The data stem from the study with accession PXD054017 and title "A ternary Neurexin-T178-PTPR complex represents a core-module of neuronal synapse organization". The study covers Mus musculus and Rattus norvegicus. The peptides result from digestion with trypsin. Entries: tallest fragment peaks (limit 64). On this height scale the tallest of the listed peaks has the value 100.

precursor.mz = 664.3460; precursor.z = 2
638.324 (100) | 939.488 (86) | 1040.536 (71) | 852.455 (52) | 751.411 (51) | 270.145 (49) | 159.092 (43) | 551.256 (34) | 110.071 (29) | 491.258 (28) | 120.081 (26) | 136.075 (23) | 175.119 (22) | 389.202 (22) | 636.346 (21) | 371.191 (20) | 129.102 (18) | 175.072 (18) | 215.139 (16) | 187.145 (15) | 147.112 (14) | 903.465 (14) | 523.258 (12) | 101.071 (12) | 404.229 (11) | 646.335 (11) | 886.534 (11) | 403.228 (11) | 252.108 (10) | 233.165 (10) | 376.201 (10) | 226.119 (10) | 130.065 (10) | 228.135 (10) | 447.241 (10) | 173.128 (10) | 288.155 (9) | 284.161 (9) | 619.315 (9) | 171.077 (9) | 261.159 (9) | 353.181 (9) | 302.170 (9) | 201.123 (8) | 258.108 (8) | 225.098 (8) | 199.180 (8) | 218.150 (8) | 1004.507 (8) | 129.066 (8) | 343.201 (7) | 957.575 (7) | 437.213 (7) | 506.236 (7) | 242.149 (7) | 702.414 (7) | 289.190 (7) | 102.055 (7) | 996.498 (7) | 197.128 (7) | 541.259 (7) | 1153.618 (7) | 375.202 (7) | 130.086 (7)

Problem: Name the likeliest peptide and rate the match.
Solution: SSLTSTIFTTGGR 0.99

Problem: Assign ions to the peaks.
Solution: y1 175.12, y5 491.26, y6 638.32, y7 751.41, y8 852.46, y9 939.49, y10 1040.54, y11 1153.62, b2 175.07, b3 288.16, b4 389.20, b3-18 270.15, b4-18 371.19, int SL-28 173.13, int LT-28 187.15, int LT-18 197.13, int SL 201.12, int LT 215.14, int IF-28 233.17, int IF 261.16, int SLT-18 284.16, int SLT 302.17, immonium F 120.08

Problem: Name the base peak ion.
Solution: m/z 638.324 represents y6, namely the last 6 residues (FTTGGR), charge 1+.

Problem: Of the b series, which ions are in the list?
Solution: b2, b3 and b4.

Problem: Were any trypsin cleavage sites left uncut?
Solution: No missed sites.